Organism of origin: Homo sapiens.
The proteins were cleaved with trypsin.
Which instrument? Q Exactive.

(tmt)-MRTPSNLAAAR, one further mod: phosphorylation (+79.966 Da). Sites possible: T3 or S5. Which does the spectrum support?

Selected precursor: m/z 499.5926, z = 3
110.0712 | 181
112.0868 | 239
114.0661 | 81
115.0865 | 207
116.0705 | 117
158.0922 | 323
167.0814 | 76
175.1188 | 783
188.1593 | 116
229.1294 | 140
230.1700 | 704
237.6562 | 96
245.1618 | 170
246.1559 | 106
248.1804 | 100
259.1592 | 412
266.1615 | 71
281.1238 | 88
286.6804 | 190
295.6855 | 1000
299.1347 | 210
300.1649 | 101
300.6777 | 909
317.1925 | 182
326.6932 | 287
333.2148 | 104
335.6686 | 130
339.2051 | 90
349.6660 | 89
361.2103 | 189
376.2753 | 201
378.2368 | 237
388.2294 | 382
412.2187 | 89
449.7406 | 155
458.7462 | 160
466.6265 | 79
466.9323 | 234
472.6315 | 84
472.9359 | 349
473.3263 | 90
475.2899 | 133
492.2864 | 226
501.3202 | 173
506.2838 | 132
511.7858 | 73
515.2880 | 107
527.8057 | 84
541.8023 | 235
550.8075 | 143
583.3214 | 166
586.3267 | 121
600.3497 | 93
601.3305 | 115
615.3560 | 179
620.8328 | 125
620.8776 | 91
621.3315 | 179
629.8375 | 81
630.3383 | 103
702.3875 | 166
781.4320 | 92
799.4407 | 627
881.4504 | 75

The modification resides on T3; written in full, (tmt)-MRT(ph)PSNLAAAR. The site that agrees with b3 2+ at 349.6660, y7 at 702.3875 and y8 at 799.4407 is T3 and not S5.

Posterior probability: 99%
Annotated peaks: {"112.0868": "imm. R-NH3", "158.0922": "y1-NH3", "175.1188": "y1", "229.1294": "y2-NH3", "230.1700": "cleaved tag", "246.1559": "y2", "259.1592": "b2 2+", "281.1238": "internal PSN-H2O", "299.1347": "internal PSN", "300.1649": "y3-NH3", "300.6777": "b3-H3PO4 2+", "317.1925": "y3", "333.2148": "a1", "349.6660": "b3 2+", "361.2103": "b1", "388.2294": "y4", "412.2187": "internal PSNL", "449.7406": "b6-H3PO4 2+", "466.9323": "p-H3PO4 3+", "506.2838": "b7-H3PO4 2+", "541.8023": "b8-H3PO4 2+", "600.3497": "b3-H3PO4", "615.3560": "y6", "702.3875": "y7", "781.4320": "y8-H2O", "799.4407": "y8"}